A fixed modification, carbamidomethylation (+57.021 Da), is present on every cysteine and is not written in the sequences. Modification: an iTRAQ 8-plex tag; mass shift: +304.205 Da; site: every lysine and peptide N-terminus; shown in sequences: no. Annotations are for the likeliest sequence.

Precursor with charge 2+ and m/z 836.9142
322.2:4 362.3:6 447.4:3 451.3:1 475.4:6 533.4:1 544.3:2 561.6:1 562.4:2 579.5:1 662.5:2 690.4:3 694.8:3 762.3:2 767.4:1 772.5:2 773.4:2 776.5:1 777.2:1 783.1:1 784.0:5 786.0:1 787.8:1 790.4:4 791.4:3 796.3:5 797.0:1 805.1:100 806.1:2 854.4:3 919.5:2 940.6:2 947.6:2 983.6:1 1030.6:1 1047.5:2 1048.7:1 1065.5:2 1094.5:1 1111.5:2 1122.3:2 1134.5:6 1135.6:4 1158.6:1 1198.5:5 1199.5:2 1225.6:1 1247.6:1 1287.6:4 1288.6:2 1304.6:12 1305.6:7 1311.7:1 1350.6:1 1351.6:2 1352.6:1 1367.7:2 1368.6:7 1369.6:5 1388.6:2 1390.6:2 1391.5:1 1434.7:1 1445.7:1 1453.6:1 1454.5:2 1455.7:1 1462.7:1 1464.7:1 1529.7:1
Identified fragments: y2 322.2, y6 854.4, y9 1198.5, b1 362.3, b2 475.4, b4 690.4, b6 947.6, b9 1351.6, a2 447.4, a4 662.5, y9 iso1 1199.5, b9 iso1 1352.6
Plausible peptides:
1. GISQEQM[+15.9949]QEFR, 0.90
Elemental formula: C63[13C]7H113N20[15N]O24S; Intensity explained: 15%; Stretches of unproven order: S3-Q4, M7-E9, F10-R11

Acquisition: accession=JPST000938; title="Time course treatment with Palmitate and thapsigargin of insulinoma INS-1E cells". The sample is from Rattus rattus. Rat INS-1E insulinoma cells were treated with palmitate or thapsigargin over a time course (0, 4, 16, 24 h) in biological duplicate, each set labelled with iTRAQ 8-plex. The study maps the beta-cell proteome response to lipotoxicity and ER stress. Experimental condition: material: INS-1E insulinoma cells; strain: INS-1E. Protein digestion was performed with trypsin. Fragment spectra were generated by CID and measured on LTQ Orbitrap Velos. Low-resolution MS/MS; allow 0.5 m/z on fragment masses.